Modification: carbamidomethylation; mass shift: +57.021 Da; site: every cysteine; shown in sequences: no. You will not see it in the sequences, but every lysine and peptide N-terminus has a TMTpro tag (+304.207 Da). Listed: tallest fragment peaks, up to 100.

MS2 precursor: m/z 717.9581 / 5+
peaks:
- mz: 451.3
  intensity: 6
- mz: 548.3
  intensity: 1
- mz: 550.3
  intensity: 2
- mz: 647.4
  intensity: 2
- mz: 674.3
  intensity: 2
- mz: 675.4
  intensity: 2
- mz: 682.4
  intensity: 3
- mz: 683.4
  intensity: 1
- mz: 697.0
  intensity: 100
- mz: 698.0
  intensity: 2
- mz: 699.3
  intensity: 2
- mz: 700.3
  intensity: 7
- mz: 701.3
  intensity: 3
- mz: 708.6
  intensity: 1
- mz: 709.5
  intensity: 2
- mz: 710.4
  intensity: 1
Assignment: ACLISLGYDIGNDPQGEAEFARIM[+15.9949]SIVDPN - 0.55 or TGSSSGGDCNQDKSRDLGTQQDSSGK isolated at M+1 - 0.05
Another sequence also explains some of the peaks.
Neutral mass: 3584.754 Da
Fragment matches (top candidate): no assignments

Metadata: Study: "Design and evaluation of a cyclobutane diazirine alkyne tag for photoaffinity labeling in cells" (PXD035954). Species of origin: Homo sapiens. This study develops PALBOX, a cyclobutane diazirine alkyne photoaffinity tag with reduced pH-dependent labeling, and tests it on small molecule probes in human cells. Mass spectrometry was used to identify labeled proteins and to map probe binding sites, for example on cereblon. Proteins were cut into peptides with trypsin. MS2 spectra: CID, acquired on Orbitrap Fusion Lumos. Fragment m/z values are accurate only to about 0.5.